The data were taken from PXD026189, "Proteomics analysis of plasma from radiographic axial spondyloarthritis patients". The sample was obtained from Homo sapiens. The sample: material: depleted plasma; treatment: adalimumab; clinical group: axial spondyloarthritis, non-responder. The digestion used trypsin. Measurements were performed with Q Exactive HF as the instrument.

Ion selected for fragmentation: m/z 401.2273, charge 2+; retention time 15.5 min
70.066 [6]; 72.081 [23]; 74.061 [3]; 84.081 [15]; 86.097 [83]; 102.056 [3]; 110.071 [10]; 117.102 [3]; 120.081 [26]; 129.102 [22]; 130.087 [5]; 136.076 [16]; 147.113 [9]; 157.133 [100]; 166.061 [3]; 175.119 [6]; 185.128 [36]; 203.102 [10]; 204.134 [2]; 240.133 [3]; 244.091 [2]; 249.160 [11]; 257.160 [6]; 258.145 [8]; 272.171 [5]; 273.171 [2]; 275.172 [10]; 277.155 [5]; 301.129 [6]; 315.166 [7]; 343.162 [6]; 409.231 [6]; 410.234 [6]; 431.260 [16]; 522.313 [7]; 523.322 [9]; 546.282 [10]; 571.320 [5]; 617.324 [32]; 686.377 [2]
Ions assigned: [(147.11, "y(1) +K"), (275.17, "y(2) +Q"), (431.26, "y(4) +GV"), (546.28, "y(5) +D"), (617.32, "y(6) +A"), (185.13, "b(2) +AL"), (129.10, "y(1)-H2O"), (130.09, "y(1)-NH3"), (257.16, "y(2)-H2O"), (258.15, "y(2)-NH3"), (157.13, "a(2)"), (244.09, "internal-ADG"), (343.16, "internal-ADGV"), (72.08, "imm V"), (84.08, "imm K-NH3"), (86.10, "imm L/I")]
First choice: ALADGVQK
P(correct): 0.99
Mods: none
Precursor error: +1.0 ppm
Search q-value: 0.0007
Source protein: Apolipoprotein L1 (APOL1, O14791)
Residues: 160-167
Species: Homo sapiens
Observed mass: 800.440 Da
Order not fixed by the main ion series: A1-L2, G5-V6